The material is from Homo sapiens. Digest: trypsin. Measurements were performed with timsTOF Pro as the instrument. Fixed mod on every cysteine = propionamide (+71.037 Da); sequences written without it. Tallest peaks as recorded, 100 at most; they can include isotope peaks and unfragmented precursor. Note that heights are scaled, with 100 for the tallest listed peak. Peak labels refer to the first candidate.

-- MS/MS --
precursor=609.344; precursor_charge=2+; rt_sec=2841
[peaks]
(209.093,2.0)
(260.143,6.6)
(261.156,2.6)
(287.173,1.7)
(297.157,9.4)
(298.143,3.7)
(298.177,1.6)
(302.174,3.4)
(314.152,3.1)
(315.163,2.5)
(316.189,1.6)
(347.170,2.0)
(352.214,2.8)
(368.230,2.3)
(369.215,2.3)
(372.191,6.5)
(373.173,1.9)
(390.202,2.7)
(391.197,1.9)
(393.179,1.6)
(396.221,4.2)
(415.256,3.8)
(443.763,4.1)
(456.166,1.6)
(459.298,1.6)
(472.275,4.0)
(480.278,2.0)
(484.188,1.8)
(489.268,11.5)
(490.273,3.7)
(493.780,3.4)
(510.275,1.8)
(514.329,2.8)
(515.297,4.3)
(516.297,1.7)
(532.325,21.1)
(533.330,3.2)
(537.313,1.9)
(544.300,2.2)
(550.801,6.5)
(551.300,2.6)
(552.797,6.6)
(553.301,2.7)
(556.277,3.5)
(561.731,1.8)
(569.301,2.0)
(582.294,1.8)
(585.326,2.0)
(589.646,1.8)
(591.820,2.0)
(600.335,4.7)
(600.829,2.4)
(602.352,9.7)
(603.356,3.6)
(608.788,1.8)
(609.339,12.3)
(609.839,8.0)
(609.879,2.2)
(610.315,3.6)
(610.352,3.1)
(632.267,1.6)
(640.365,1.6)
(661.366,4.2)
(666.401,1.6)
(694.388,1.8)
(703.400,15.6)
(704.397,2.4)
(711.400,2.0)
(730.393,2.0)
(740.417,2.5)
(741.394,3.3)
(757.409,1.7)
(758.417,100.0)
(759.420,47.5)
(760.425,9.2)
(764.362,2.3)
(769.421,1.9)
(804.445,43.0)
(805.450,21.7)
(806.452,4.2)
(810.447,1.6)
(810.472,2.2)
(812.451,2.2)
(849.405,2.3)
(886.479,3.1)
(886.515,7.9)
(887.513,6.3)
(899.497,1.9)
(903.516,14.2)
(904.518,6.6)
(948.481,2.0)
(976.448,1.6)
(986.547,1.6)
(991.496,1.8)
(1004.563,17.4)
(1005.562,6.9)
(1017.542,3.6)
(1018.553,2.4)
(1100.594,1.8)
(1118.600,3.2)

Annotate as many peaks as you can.
y7 804.445
y7 isotope 805.450
y9 1004.563
y6 703.400
y8 903.516
parent 2+ 609.339
y4 489.268
y5 602.352
b3-H2O 297.157
parent 2+ isotope 609.839
y9 isotope 1005.562
y8 isotope 904.518
y3-H2O 372.191
y10-H2O 2+ 550.801
parent-H2O 2+ 600.335
y7 2nd isotope 806.452
b4-H2O 396.221
int VTTL 415.256
b3-NH3 298.143
y4 isotope 490.273
y5 isotope 603.356
int TVT 302.174
y9-H2O 2+ 493.780
y10 1118.600
y3 390.202
y2 261.156
y10-H2O 2+ isotope 551.300
b3 315.163
y6 isotope 704.397
parent-NH3 2+ 600.829
b8-H2O 810.472
y5-NH3 585.326
b7-H2O 711.400
y3-NH3 373.173
y10-H2O 1100.594
a3 287.173
int TTL-H2O 298.177
y9-H2O 986.547
int TTL 316.189

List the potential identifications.
1) VNTVTTLVENK: firm, 99%

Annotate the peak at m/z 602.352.
m/z 602.352 = y5; the last 5 residues (LVENK), charge 1+.

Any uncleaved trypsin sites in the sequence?
None were missed.